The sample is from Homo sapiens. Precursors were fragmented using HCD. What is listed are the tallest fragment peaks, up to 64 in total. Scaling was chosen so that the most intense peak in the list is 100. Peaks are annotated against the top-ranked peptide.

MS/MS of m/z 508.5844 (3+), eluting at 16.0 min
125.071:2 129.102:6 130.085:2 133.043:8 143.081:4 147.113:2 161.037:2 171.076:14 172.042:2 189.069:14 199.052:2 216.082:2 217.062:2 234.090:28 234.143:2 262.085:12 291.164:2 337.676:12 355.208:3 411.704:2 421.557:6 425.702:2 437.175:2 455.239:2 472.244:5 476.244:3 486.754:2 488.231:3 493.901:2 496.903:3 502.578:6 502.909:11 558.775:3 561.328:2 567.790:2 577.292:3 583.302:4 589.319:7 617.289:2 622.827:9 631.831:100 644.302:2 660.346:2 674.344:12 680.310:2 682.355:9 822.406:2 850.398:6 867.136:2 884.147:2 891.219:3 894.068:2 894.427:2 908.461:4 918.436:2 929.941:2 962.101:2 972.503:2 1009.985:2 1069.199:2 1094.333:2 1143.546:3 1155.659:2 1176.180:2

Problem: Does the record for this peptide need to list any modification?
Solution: Yes. What should be reported: carbamidomethylation on C1.

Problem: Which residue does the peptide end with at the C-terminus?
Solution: The residue is lysine (K).

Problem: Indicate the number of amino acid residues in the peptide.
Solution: Residues: 14.

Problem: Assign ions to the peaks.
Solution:
147.113: y1 +K
234.143: y2 +S
291.164: y3 +G
476.244: y5 +GQ
577.292: y6 +T
674.344: y7 +P
337.676: y7++
908.461: y9 +PH
583.302: y11++ +TR
631.831: y12++ +P
421.557: y12+++
682.355: y13++ +T
455.239: y13+++
262.085: b2 +C[Carbamidomethyl]T
850.398: b7
425.702: b7++
617.289: b11++
129.102: y1-H2O
130.085: y1-NH3
622.827: y12-H2O++
680.310: b13-H2O++
133.043: a1
234.090: a2
822.406: a7
502.578: prec-H2O+++
502.909: prec-NH3+++
355.208: internal PTR
589.319: internal PTRPH

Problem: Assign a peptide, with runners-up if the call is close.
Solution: C[Carbamidomethyl]TPTRPHPTGQGSK (99%)